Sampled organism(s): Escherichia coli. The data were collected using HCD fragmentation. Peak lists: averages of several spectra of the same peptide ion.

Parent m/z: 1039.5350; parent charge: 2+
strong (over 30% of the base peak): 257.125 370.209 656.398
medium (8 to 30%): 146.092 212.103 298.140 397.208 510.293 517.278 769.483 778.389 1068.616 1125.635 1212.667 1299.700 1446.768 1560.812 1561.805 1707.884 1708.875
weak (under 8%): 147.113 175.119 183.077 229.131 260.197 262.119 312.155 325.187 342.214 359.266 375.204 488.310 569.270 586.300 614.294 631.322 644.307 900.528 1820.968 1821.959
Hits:
* [+58.0055]-AQIFNFSSGPAMLPAEVLK (very strong, 99%)
Cleavages seen: 15 of 18; Protein match: Phosphoserine aminotransferase (serC, P23721); Organism: Escherichia coli; Residues the ladder does not order: A1-Q2, P10-A11, P14-A15
Fragment ions: [(656.398, "y6+"), (1299.700, "y13+"), (1125.635, "y11+"), (1708.875, "y16+ M+1"), (769.483, "y7+"), (1212.667, "y12+"), (1068.616, "y10+"), (1561.805, "y15+ M+1"), (1707.884, "y16+"), (1446.768, "y14+"), (397.208, "int(PAEV)"), (1560.812, "y15+"), (298.140, "int(PAE)"), (510.293, "int(PAEVL)"), (900.528, "y8+"), (260.197, "y2+"), (1821.959, "y17+ M+1"), (359.266, "y3+"), (262.119, "int(FN)"), (147.113, "y1+"), (1820.968, "y17+"), (614.294, "b5-H2O+"), (375.204, "int(IFN)"), (488.310, "y4+")]